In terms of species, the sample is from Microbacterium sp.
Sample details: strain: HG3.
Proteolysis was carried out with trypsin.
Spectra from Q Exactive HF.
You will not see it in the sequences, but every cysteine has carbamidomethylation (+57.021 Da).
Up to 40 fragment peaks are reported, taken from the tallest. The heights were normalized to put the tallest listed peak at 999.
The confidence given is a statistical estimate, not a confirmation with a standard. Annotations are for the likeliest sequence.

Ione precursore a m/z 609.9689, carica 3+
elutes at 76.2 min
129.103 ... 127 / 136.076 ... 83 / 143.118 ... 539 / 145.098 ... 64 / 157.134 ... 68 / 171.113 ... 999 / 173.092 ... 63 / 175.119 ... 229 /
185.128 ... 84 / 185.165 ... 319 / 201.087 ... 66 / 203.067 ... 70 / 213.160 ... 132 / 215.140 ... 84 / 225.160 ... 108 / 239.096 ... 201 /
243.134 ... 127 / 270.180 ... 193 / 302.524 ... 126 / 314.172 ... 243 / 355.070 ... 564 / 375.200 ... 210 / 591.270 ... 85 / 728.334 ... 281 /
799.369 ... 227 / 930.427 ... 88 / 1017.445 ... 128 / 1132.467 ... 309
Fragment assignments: y1 +R (175.12) | y3 +AE (375.20) | y5 +TD (591.27) | y6 +H (728.33) | y7 +A (799.37) | y9 +SM (1017.45) | y10 +D (1132.47) | b2 +VA (171.11) | b3 +V (270.18) | a2 (143.12) | int(AL-CO) (157.13) | int(EA-CO) (173.09) | int(AL) (185.13) | int(VL-CO) (185.17) | int(EA) (201.09) | int(DS) (203.07) | int(VL) (213.16) | int(LE-CO) (215.14) | int(LE) (243.13) | int(LEA) (314.17)
What it could be:
- VAVLEALDSMAHTDAER, confident
Monoisotopic mass: 1826.8833 Da; Matched intensity: 77%; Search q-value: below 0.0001; Precursor neutral mass: 1826.885 Da; Residues whose order the peaks leave open: V1-A2, L4-L7, S9-M10, T13-D14, A15-E16